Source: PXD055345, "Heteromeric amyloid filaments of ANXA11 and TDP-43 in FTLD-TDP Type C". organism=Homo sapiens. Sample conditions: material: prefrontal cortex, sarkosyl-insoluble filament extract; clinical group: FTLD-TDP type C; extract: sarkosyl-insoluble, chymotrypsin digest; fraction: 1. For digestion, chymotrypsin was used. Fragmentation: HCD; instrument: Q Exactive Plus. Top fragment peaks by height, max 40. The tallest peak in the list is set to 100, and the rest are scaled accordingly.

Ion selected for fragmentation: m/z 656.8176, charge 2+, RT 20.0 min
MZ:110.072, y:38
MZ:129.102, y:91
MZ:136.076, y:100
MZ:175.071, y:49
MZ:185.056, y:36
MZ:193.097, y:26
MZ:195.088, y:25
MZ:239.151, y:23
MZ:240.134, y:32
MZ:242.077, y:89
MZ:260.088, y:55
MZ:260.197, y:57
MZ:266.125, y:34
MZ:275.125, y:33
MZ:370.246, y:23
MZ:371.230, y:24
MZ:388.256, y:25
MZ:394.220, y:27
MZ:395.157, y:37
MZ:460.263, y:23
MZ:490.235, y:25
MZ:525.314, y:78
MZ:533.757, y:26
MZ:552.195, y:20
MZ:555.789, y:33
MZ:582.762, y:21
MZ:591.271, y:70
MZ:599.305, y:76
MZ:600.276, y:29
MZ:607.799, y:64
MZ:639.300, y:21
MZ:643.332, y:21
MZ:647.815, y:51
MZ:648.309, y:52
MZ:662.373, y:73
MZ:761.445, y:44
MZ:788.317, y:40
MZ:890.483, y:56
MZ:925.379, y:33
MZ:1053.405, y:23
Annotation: Y immonium at 136.076 | b3-H2O at 242.077 | y4 at 525.314 | y10 2+ at 599.305 | y5 at 662.373 | b10 2+ at 591.271 | y2 at 260.197 | y7 at 890.483 | b3 at 260.088 | precursor-NH3 2+ at 648.309 | precursor-H2O 2+ at 647.815 | a2 at 175.071 | y6 at 761.445 | b7 at 788.317 | H immonium at 110.072 | b2-H2O at 185.056 | int(HQ) at 266.125 | b8 at 925.379 | int(HH) at 275.125 | y9 2+ at 555.789 | int(HQK) at 394.220 | y3 at 388.256 | y3-NH3 at 371.230 | y3-H2O at 370.246 | b10-NH3 2+ at 582.762 | b5 at 552.195
Sequence: DSGYEVHHQKL
Assignment confidence: very strong
PTMs: none | Formula: C57H85N17O19 | Intensity explained: 73% | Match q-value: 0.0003 | Protein match: Amyloid-beta precursor protein (APP, P05067) | Measured neutral mass: 1311.621 Da | Order taken from the database: none